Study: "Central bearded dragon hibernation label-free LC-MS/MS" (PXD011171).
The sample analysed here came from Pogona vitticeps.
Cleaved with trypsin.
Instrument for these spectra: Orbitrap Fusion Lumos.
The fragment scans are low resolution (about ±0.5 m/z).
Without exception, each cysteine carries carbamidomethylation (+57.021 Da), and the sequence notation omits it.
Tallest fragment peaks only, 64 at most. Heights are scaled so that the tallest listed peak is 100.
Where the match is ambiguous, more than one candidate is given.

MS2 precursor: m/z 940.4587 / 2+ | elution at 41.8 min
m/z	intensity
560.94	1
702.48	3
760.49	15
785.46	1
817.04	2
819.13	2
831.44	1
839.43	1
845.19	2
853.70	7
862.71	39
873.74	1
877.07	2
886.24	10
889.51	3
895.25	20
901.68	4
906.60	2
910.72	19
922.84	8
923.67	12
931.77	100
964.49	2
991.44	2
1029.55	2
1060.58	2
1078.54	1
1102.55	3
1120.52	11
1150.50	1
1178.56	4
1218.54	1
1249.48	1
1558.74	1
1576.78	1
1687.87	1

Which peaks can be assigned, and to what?
702.48: y6, 991.44: y8, 1120.52: y9, 760.49: b6, 889.51: b7, 1178.56: b9, 853.70: b14²⁺, 1102.55: y9-H2O, 1558.74: y13-H2O, 1687.87: b14-H2O, 931.77: precursor-H2O²⁺

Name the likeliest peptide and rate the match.
1. FREVLDECEARVNSR: confident, 99%

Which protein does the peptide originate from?
Cytochrome b-c1 complex subunit 6 (UQCRH, A0ABM5G7Q4), residues 43 to 57.

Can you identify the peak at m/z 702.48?
The ion at m/z 702.48 is y6, corresponding to the last 6 residues (ARVNSR), charge 1+.

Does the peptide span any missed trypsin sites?
2 missed: after R2 and R11.

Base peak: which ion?
The signal at m/z 931.77 is annotated precursor-H2O²⁺: the whole peptide after loss of water.